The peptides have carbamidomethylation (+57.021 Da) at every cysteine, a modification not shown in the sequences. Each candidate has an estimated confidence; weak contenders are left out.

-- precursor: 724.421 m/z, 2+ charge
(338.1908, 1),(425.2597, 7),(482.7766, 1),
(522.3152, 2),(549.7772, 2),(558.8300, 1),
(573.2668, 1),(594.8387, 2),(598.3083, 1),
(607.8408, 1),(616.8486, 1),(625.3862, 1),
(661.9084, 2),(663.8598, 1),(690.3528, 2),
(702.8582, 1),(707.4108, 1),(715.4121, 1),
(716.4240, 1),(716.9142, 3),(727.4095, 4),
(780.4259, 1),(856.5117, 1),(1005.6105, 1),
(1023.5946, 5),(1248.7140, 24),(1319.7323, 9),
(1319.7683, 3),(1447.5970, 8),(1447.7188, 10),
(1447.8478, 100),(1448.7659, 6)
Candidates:
1. KAPQPAKPKEEPK, 90%
Mods: none
Chemical formula: C65H110N18O19
Theoretical neutral mass: 1446.8195 Da
Explained intensity: 20%
Bond coverage: 4 of 12
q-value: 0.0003
Precursor neutral mass: 1446.827 Da
Order not shown by the fragments: P3-Q4, P5-K7, P8-K13
Peak assignments: 715.4121: prec-H2O++, 727.4095: y6, 1023.5946: y9, 1248.7140: y11, 1319.7323: y12

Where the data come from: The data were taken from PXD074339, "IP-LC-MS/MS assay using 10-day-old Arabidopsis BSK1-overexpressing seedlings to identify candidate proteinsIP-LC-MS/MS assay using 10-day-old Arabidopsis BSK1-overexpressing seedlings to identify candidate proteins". The material is from Arabidopsis thaliana. Recorded for this sample: material: seedlings; time: 10 days; extract: anti-GFP immunoprecipitation. Protease: trypsin. Acquisition details: instrument timsTOF Pro, fragmentation CID.